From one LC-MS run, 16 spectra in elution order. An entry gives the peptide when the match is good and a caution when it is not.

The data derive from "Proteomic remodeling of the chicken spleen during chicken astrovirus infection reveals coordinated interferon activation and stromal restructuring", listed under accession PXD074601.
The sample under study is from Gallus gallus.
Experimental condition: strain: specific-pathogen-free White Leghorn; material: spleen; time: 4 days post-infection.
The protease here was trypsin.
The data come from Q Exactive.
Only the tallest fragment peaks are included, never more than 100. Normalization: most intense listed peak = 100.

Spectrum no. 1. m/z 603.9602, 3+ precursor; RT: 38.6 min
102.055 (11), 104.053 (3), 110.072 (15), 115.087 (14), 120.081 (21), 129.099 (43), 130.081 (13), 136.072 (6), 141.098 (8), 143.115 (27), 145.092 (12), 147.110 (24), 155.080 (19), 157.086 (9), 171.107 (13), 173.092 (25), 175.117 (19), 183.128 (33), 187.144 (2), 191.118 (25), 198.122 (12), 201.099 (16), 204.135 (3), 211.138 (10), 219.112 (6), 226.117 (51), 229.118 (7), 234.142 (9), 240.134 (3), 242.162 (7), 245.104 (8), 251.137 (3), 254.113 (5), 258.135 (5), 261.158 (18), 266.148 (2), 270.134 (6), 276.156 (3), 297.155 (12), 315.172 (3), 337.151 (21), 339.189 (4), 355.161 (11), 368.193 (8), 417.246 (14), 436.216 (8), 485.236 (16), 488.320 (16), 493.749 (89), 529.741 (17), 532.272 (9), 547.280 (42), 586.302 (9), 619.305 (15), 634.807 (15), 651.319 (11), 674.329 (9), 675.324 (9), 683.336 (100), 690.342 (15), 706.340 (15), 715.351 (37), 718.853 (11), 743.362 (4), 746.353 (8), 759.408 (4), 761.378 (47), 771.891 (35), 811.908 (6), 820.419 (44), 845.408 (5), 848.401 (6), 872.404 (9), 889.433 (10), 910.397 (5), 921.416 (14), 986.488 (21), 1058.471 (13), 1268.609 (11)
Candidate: EAATAPPIHGDVESGTEK as its M+1 isotope
Assignment confidence: good
Fragment ions:
102.055,a1
110.072,imm H
147.110,y1
173.092,a2
254.113,b3-H2O
266.148,int. APP
276.156,y2
355.161,b4-H2O
529.741,y10(2+)
634.807,y12(2+)
674.329,y13-H2O(2+)
683.336,y13(2+)
718.853,y14(2+)
921.416,y9
1058.471,y10
1268.609,y12

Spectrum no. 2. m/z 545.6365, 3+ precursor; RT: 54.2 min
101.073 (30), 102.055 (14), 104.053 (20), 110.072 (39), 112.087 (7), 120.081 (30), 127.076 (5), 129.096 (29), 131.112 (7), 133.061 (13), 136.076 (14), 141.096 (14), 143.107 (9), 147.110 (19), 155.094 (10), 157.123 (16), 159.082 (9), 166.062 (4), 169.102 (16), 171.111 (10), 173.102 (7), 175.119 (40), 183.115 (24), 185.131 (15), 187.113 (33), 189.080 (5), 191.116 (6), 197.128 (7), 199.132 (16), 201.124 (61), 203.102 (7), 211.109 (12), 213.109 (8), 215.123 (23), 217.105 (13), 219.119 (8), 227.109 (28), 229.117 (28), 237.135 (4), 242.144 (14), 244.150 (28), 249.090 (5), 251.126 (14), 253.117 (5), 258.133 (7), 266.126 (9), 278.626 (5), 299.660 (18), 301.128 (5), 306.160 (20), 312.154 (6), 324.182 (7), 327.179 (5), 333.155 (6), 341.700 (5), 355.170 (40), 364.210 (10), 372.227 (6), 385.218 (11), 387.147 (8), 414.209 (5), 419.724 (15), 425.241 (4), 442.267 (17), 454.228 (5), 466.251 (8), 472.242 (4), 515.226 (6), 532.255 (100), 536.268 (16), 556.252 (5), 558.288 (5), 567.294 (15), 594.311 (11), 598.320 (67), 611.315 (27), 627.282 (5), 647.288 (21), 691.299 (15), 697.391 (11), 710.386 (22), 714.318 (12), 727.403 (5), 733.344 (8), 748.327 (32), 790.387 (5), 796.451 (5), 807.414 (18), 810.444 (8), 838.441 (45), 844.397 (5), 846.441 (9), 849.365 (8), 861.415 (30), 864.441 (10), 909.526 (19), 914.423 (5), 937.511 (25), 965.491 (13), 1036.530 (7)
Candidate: VERPEVQVVPEQPK as its M+1 isotope
Assignment confidence: firm
Fragment ions:
102.055,imm E
112.087,imm R-NH3
201.124,a2
211.109,b2-H2O
229.117,b2
299.660,y5(2+)
306.160,b5(2+)
372.227,y3
385.218,b3
419.724,b7(2+)
425.241,int. VVPE
454.228,int. PEVQ
598.320,y5
611.315,b5
697.391,y6
710.386,b6
796.451,y7
810.444,a7
838.441,b7
937.511,b8

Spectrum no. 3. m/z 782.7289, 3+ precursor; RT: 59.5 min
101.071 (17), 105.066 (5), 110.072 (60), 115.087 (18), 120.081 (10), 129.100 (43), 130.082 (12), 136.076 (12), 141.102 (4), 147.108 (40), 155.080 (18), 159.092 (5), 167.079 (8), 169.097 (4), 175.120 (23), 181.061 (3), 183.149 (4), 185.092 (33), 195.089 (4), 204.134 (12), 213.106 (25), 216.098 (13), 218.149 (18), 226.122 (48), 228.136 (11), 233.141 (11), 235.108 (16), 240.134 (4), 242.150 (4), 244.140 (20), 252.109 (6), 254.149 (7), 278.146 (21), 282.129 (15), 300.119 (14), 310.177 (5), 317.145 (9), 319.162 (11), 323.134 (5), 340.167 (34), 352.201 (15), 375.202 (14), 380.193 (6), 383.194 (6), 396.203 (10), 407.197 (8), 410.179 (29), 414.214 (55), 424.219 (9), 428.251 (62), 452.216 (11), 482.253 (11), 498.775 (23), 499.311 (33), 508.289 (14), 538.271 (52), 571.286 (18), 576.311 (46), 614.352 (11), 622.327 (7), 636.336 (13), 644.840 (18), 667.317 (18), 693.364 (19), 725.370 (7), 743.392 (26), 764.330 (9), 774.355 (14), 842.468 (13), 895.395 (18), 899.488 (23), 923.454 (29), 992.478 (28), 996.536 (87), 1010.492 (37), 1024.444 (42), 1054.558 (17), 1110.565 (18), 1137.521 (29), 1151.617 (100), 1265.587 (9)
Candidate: TLHGVNATESPQNPGVEDAPIAK as its M+1 isotope
Assignment confidence: firm
Fragment ions:
101.071,imm Q
110.072,imm H
218.149,y2
254.149,int. PGV
352.201,b3
383.194,int. PGVE
498.775,y10(2+)
508.289,b5
614.352,y6
622.327,b6
693.364,b7
725.370,y7-H2O
743.392,y7
842.468,y8
899.488,y9
923.454,b9
992.478,b10-H2O
996.536,y10
1010.492,b10
1110.565,y11

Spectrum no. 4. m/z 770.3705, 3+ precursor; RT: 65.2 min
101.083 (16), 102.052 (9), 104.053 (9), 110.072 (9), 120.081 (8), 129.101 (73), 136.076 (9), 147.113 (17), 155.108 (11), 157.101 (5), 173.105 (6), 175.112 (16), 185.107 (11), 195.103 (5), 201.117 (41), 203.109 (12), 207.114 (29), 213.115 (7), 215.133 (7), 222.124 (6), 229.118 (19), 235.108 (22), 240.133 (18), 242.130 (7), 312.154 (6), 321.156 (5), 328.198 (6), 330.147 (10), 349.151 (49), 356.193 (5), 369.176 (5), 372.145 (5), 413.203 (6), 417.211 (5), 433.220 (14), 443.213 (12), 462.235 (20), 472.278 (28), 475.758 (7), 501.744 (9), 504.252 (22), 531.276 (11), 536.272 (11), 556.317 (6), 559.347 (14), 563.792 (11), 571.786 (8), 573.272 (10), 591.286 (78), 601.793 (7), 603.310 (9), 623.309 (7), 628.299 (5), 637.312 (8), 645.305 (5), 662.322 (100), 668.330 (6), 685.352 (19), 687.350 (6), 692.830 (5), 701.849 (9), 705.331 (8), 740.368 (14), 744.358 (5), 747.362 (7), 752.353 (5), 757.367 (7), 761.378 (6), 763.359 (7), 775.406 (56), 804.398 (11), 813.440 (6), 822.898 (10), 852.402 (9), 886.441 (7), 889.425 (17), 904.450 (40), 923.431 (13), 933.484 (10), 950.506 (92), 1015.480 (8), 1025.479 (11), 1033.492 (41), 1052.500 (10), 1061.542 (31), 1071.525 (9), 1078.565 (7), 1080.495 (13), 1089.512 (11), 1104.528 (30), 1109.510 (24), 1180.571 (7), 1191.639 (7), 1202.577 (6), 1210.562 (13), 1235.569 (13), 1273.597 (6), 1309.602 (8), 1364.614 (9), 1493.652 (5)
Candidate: KQADLEKEEMAEELASANSGR as its M+3 isotope
Assignment confidence: firm
Fragment ions:
104.053,imm M
120.081,b2-H2O(2+)
229.118,int. DL
240.133,b2-NH3
328.198,b3
433.220,y4
443.213,int. AEEL
504.252,y5
536.272,b9(2+)
556.317,b5
573.272,y6-H2O
591.286,y6
601.793,b10(2+)
628.299,b11-H2O(2+)
637.312,b11(2+)
645.305,y7-NH3
662.322,y7
668.330,b6-NH3
685.352,b6
692.830,b12-H2O(2+)
763.359,precursor-H2O(3+)
775.406,y8
813.440,b7
822.898,b14(2+)
886.441,y9-H2O
904.450,y9
923.431,y17-H2O(2+)
1015.480,y10-H2O
1025.479,y19(2+)
1033.492,y10
1071.525,b9
1080.495,y20-H2O(2+)
1089.512,y20(2+)
1104.528,y11
1202.577,b10
1235.569,y12
1273.597,b11
1364.614,y13
1493.652,y14

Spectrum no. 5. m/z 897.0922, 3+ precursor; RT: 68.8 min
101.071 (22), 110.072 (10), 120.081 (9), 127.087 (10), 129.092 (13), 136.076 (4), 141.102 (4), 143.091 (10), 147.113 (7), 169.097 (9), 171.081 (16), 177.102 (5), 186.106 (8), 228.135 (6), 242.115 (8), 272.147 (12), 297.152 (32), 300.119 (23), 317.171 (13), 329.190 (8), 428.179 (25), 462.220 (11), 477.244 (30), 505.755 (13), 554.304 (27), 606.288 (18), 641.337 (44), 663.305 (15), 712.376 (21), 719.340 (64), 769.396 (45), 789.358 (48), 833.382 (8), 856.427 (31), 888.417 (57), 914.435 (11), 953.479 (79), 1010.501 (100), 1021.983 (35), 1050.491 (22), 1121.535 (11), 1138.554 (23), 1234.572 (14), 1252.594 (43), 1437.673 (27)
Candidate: GFSGLQGPP(ox)GPP(ox)GAP(ox)GEQGPSGASGPAGPR
Assignment confidence: speculative
Fragment ions:
101.071,imm Q
120.081,imm F
141.102,int. PA-CO
169.097,int. PA
177.102,a2
242.115,int. P(ox)GA
300.119,int. P(ox)GE
329.190,y3
428.179,int. P(ox)GEQ
477.244,y11(2+)
505.755,y12(2+)
554.304,y6
641.337,y7
712.376,y8
719.340,y16(2+)
769.396,y9
856.427,y10
888.417,y20(2+)
914.435,b10
953.479,y11
1010.501,y12
1021.983,y23(2+)
1050.491,y24(2+)
1121.535,y13-NH3
1138.554,y13
1252.594,b14
1437.673,y16

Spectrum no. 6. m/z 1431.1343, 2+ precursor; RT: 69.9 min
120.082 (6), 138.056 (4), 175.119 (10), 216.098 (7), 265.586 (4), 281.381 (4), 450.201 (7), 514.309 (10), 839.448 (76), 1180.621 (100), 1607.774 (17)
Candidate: NDQDTWDYTNPNLSGQGDPGGNPNKR as its M+1 isotope
Assignment confidence: tentative
Fragment ions:
175.119,y1
216.098,int. TN
514.309,y4
839.448,y8
1607.774,y16

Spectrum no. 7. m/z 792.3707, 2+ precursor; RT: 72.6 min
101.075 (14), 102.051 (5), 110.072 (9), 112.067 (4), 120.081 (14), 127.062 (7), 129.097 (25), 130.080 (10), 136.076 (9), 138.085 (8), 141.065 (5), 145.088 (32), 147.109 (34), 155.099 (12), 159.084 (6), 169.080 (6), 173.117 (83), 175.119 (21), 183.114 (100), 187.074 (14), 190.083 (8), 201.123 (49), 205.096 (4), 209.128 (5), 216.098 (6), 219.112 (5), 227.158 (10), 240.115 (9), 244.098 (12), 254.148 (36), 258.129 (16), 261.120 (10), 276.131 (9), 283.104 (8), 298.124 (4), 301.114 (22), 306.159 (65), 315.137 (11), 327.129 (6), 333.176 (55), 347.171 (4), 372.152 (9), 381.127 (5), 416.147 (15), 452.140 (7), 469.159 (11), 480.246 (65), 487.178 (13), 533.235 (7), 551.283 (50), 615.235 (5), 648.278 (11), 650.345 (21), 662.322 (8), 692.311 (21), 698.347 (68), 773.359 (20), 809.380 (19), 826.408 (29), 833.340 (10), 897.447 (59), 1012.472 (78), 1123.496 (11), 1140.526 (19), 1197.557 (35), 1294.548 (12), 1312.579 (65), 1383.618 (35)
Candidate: VTAN(deam)GQDAQFAFGEK
Assignment confidence: good
Fragment ions:
120.081,imm F
183.114,b2-H2O
201.123,b2
205.096,int. FG
219.112,int. FA
254.148,b3-H2O
301.114,int. N(deam)GQ
333.176,y3
347.171,int. AQF
372.152,int. AN(deam)GQ
480.246,y4
551.283,y5
648.278,y12-NH3(2+)
692.311,y13(2+)
698.347,y6
809.380,y7-NH3
826.408,y7
897.447,y8
1012.472,y9
1123.496,y10-NH3
1140.526,y10
1197.557,y11
1312.579,y12
1383.618,y13

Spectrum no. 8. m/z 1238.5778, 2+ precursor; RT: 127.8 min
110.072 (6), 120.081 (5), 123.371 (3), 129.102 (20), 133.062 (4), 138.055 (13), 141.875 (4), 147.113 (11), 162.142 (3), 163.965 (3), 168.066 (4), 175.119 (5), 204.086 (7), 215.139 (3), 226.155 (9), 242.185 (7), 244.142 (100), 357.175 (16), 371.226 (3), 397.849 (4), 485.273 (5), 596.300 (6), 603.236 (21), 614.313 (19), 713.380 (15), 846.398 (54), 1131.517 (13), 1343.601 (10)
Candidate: DQLKEVWEEADGLDPNEFDPK as its M+2 isotope
Assignment confidence: good
Fragment ions:
120.081,imm F
129.102,y1-H2O
147.113,y1
226.155,y2-H2O
242.185,int. LK
357.175,b3
371.226,int. LKE
485.273,b4
596.300,b5-H2O
603.236,int. PNEFD
614.313,b5
713.380,b6
846.398,y7
1131.517,y10
1343.601,b11

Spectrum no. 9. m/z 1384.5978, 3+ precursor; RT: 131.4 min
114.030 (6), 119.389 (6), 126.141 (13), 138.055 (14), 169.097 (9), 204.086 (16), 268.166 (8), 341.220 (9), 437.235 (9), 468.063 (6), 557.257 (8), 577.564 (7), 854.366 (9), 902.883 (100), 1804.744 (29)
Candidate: LGLGIDEDDTAAEEASPAVTEEMPPLEGDDDTSRMEEVD as its M+3 isotope
Assignment confidence: tentative
Fragment ions:
169.097,int. PA
268.166,int. PAV
341.220,b4
854.366,y15(2+)
902.883,y16(2+)
1804.744,y16

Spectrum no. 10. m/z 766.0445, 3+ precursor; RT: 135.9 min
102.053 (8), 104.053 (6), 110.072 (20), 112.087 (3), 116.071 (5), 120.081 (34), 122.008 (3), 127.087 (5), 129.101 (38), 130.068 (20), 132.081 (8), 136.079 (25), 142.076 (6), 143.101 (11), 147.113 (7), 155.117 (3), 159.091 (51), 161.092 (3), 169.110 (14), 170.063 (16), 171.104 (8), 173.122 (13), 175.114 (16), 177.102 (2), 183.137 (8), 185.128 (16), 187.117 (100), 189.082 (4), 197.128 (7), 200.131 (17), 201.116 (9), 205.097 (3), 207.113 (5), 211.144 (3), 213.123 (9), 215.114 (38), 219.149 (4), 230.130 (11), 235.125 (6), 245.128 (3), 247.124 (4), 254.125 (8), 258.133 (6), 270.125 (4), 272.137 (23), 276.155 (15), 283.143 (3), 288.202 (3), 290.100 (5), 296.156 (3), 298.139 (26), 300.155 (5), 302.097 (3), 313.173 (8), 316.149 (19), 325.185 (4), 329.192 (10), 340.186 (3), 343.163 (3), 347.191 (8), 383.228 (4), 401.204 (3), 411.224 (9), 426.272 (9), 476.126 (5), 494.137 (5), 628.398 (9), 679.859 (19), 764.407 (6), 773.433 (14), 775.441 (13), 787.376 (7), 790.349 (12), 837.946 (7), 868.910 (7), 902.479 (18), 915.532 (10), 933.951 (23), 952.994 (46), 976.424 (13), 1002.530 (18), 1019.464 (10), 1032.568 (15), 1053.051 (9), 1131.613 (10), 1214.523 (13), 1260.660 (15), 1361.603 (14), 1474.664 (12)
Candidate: DVTIADC(mmts)GTIEVEKPFAIAKE as its M+1 isotope
Assignment confidence: good
Fragment ions:
102.053,imm E
120.081,imm F
130.068,y2-NH3(2+)
276.155,y2
298.139,b3-H2O
316.149,b3
347.191,y3
411.224,b4-H2O
775.441,y7
933.951,y17(2+)
1032.568,y9

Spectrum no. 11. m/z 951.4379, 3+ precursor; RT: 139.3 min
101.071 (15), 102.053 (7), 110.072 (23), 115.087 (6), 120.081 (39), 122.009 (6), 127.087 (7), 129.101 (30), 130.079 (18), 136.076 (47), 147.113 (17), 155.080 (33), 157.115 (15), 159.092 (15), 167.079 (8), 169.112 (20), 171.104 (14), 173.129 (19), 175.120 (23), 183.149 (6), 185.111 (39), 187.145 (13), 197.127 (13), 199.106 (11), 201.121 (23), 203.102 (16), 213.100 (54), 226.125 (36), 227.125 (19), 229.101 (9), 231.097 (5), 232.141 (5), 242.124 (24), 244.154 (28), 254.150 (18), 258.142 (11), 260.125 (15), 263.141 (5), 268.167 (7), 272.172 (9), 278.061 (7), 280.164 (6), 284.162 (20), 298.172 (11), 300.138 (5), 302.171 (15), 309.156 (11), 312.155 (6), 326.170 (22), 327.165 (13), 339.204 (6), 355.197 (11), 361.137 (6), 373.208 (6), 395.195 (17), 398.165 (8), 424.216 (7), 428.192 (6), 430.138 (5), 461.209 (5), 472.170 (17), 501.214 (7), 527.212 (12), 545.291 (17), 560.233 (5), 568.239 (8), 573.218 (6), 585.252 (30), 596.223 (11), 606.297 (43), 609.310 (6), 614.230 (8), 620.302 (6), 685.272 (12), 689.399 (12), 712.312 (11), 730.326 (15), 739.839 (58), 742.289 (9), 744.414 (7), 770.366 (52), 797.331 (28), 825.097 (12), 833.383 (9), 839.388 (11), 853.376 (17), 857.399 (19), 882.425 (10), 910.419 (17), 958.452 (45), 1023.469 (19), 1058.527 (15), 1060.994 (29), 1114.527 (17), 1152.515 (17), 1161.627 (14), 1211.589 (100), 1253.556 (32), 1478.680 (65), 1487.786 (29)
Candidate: NSPMAQTPPC(mmts)QLPDIPGVTSPGAGDEPK as its M+2 isotope
Assignment confidence: tentative
Also possible: NSPMAQTPPC(mmts)Q(deam)LPDIPGVTSPGAGDEPK as its M+1 isotope, speculative
Fragment ions (best match):
101.071,imm Q
129.101,y1-H2O
147.113,y1
254.150,int. PGV
268.167,int. IPG
300.138,y6-NH3(2+)
309.156,int. QTP-H2O
326.170,int. LPD
327.165,int. QTP
339.204,int. QLP
355.197,y3-H2O
373.208,y3
398.165,int. PGAGD
424.216,int. QTPP
472.170,int. PPC(mmts)Q
501.214,b5
527.212,int. PGAGDE
585.252,int. PPC(mmts)QL
606.297,y13(2+)
712.312,b7-H2O
730.326,b7
770.366,y8
839.388,y9-H2O
857.399,y9
958.452,y10
1060.994,y21(2+)
1114.527,y12
1211.589,y13

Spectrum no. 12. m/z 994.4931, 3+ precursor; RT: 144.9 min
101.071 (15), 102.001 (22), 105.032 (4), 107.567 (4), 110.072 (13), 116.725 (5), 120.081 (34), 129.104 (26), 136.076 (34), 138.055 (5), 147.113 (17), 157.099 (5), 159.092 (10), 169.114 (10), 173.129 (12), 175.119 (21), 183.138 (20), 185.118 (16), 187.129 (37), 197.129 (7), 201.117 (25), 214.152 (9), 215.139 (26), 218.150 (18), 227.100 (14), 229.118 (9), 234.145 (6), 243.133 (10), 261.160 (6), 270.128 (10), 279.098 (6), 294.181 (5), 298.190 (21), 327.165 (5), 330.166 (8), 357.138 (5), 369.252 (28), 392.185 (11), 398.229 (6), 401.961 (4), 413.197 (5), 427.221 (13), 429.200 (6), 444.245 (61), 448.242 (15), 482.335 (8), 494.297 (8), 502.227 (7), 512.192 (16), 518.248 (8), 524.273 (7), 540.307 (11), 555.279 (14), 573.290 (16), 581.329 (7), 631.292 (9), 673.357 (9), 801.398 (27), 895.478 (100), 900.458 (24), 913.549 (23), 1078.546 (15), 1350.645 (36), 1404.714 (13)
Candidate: SLEPLPASGPDFGALGEEAELVEVEPEAK as its M+1 isotope
Assignment confidence: good
Fragment ions:
120.081,imm F
129.104,y1-H2O
147.113,y1
173.129,a2
218.150,y2
330.166,b3
357.138,int. SGPD
427.221,b4
429.200,int. LGEE
444.245,y4
540.307,b5
555.279,y5-H2O
573.290,y5
801.398,y7
900.458,y8

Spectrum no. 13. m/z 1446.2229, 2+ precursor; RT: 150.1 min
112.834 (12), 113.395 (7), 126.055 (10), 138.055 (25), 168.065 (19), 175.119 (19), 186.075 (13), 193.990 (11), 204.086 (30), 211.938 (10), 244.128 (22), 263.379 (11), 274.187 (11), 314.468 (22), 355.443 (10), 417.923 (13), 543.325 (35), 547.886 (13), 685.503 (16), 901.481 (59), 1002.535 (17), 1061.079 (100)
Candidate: SGVISDTELQQALSNGTWTPFNPATVR as its M+2 isotope
Assignment confidence: tentative
Also possible: SGVISDTELQQALSN(deam)GTWTPFNPATVR as its M+1 isotope, speculative
Fragment ions (best match):
175.119,y1
244.128,b3
274.187,y2
543.325,y5
901.481,y8
1002.535,y9

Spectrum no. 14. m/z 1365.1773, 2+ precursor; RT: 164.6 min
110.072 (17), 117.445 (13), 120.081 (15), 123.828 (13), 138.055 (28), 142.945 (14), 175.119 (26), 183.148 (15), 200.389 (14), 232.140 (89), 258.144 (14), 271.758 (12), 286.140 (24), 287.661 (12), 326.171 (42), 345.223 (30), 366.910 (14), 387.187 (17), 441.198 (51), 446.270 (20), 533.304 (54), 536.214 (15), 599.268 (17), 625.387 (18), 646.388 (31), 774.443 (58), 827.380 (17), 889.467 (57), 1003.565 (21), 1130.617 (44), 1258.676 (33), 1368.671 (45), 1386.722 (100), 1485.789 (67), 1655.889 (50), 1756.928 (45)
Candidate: DGLEDPLDDTGLVQQQLDQLSTIGR as its M+3 isotope
Assignment confidence: firm
Fragment ions:
175.119,y1
232.140,y2
258.144,a3
286.140,b3
326.171,int. DPL
345.223,y3
387.187,int. DTGL
441.198,int. DPLD
446.270,y4
533.304,y5
599.268,int. PLDDTG
646.388,y6
774.443,y7
889.467,y8
1130.617,y10
1258.676,y11
1386.722,y12
1485.789,y13
1655.889,y15
1756.928,y16

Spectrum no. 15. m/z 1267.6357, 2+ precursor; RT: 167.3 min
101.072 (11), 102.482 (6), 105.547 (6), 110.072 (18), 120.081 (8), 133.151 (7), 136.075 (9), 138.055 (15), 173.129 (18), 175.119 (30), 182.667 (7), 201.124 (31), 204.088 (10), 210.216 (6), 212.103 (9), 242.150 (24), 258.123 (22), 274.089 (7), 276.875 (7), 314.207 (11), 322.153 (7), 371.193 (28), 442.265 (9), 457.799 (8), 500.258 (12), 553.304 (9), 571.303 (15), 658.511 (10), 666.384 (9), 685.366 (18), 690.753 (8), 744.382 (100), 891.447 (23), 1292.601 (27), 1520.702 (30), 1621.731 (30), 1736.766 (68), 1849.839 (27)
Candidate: TVLQELLDTDLSNEAFPFSTHR as its M+1 isotope
Assignment confidence: firm
Fragment ions:
101.072,imm Q
110.072,imm H
120.081,imm F
173.129,a2
175.119,y1
201.124,b2
242.150,int. LQ
314.207,b3
371.193,int. LQE
442.265,b4
500.258,y4
553.304,b5-H2O
571.303,b5
666.384,b6-H2O
744.382,y6
891.447,y7
1292.601,y11
1520.702,y13
1621.731,y14
1736.766,y15
1849.839,y16

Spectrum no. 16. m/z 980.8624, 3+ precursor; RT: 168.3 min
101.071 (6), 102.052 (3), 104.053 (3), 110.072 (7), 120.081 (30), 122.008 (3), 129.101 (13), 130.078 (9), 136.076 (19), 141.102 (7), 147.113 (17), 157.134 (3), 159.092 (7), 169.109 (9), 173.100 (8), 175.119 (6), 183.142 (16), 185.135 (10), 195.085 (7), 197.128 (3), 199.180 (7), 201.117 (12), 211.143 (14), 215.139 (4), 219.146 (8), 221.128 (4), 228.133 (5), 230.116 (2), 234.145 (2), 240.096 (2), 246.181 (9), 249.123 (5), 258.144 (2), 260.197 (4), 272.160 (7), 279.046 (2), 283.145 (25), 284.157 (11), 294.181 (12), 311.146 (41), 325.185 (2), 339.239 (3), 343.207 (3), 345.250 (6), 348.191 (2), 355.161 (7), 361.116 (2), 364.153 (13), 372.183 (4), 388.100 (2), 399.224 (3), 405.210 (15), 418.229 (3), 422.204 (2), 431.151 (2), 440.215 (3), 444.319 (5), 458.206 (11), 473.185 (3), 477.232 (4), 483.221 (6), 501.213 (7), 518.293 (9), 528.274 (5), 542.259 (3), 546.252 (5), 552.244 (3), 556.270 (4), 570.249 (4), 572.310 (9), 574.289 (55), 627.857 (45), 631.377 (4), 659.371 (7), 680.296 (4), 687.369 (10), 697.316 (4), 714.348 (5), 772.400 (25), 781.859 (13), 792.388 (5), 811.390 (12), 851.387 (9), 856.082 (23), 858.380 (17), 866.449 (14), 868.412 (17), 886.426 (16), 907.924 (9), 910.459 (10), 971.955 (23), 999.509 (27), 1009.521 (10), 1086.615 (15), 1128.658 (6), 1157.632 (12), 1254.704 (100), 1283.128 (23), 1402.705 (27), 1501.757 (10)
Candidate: TALSNNDGLIPLTFDIPADAQSLQVVVK as its M+1 isotope
Assignment confidence: good
Fragment ions:
101.071,imm Q
120.081,imm F
129.101,y1-H2O
147.113,y1
246.181,y2
272.160,int. ALS
345.250,y3
355.161,int. PADA
364.153,int. TFD
399.224,int. DGLI
431.151,int. SNND
444.319,y4
477.232,int. LTFD
483.221,int. PADAQ
570.249,int. PADAQS
574.289,int. PLTFD
627.857,y12(2+)
687.369,int. PLTFDI
868.412,b9-H2O
886.426,b9
999.509,b10
1086.615,y10
1254.704,y12